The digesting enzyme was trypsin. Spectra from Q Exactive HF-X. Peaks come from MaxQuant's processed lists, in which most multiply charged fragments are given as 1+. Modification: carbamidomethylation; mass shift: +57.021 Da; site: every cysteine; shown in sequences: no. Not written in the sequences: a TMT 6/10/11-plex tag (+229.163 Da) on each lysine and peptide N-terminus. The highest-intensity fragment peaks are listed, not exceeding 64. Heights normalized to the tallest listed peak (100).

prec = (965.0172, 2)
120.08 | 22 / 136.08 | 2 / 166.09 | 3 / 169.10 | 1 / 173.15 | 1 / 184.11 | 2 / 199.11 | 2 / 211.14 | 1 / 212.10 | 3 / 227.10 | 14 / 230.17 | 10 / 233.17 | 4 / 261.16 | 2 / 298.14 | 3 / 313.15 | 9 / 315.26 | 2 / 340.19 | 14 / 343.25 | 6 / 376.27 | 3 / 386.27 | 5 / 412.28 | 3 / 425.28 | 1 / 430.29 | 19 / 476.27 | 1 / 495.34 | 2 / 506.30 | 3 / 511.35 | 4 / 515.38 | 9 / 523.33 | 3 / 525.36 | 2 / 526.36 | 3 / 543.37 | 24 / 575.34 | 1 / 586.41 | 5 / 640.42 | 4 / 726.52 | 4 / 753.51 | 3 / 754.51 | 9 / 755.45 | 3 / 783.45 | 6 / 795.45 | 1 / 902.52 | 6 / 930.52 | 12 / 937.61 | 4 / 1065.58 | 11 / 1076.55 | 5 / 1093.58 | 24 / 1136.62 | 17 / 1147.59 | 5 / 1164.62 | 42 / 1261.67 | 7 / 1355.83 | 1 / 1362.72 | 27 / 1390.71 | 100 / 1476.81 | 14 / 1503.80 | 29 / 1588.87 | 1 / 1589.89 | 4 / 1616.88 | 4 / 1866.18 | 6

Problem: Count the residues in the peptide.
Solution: The peptide is 13 residues long.

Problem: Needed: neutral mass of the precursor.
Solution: 1928.020 Da; that is (m/z − 1.00728) times 2.

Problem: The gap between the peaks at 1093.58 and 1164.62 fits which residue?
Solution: A difference of 71.04 is observed; it matches alanine (A), residue mass 71.04.

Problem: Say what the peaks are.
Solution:
120.08  imm(F)
136.08  imm(Y)
166.09  y1
169.10  int(AP)
199.11  int(PE-CO)
227.10  int(PE)
230.17  tag ion
233.17  int(LF-CO)
261.16  int(LF)
298.14  int(APE)
313.15  y2
340.19  int(PEL)
386.27  b1
495.34  a2
506.30  b2-NH3
523.33  b2
755.45  a4
783.45  b4
902.52  a5
930.52  b5
1065.58  a6
1076.55  b6-NH3
1093.58  b6
1136.62  a7
1147.59  b7-NH3
1164.62  b7
1261.67  b8
1362.72  a9
1390.71  b9
1503.80  b10
1616.88  b11

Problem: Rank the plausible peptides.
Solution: RHPYFYAPELLFF
Confidence in the match: almost certain
Also possible: none in contention

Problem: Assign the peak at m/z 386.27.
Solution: The identity of the m/z 386.27 peak is b1: the first residue (R), charge 1+.